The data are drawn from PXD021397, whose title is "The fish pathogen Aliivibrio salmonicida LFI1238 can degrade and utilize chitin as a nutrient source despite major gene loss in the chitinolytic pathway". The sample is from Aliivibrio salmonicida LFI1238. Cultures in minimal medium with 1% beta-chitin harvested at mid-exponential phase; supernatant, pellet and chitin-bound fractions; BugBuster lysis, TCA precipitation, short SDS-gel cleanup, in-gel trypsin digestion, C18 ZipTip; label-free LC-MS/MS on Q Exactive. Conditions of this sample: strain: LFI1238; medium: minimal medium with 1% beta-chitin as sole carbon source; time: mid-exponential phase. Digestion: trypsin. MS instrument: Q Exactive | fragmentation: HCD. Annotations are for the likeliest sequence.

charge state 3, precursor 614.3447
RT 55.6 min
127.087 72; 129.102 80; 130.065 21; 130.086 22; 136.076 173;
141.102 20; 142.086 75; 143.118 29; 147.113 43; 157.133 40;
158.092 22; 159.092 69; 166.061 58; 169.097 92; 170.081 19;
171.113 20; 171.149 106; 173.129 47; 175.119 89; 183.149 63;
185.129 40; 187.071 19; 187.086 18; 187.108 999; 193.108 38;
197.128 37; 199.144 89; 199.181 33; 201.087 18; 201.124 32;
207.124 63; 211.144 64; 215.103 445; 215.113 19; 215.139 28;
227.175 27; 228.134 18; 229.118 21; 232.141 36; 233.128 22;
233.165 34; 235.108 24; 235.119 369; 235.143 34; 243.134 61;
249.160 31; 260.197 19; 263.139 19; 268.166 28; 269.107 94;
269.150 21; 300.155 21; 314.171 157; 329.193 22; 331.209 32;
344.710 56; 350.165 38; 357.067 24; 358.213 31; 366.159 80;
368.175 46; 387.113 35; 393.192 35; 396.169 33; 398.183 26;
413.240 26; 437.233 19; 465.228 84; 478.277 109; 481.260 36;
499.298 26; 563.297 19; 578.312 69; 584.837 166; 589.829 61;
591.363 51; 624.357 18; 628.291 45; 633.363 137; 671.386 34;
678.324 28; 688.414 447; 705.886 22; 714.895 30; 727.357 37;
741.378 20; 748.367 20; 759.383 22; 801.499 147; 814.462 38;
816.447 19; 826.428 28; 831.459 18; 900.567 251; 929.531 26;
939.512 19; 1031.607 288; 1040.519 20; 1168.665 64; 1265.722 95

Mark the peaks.
175.12 is y1; 232.14 is y2; 331.21 is y3; 478.28 is y4; 591.36 is y5; 688.41 is y6; 344.71 is y6^2+; 801.50 is y7; 900.57 is y8; 1031.61 is y9; 1168.67 is y10; 584.84 is y10^2+; 1265.72 is y11; 633.36 is y11^2+; 714.90 is y12^2+; 215.10 is b2; 314.17 is b3; 413.24 is b4; 1040.52 is b9; 158.09 is y1-17; 215.11 is y2-17; 671.39 is y6-17; 187.11 is a2; 171.15 is int(VV-28); 183.15 is int(IP-28); 199.14 is int(VV); 207.12 is int(PH-28); 211.14 is int(IP); 235.12 is int(PH); 235.14 is int(VY-28); 263.14 is int(VY); 269.11 is int(HM); 358.21 is int(PLF); 366.16 is int(PHM); 368.18 is int(HMV); 398.18 is int(YPH); 465.23 is int(PHMV); 481.26 is int(HMVI); 578.31 is int(PHMVI); 136.08 is imm. Y

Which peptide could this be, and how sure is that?
DVVVYPHMVIPLFVGR, probability 99%

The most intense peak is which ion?
The signal at m/z 187.108 is annotated a2: the first 2 residues (DV), charge 1+, minus CO.

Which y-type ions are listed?
y1, y2, y3, y4, y5, y6, y7, y8, y9, y10, y11 and y12.

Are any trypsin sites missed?
The peptide contains none.

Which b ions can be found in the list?
b2, b3, b4 and b9.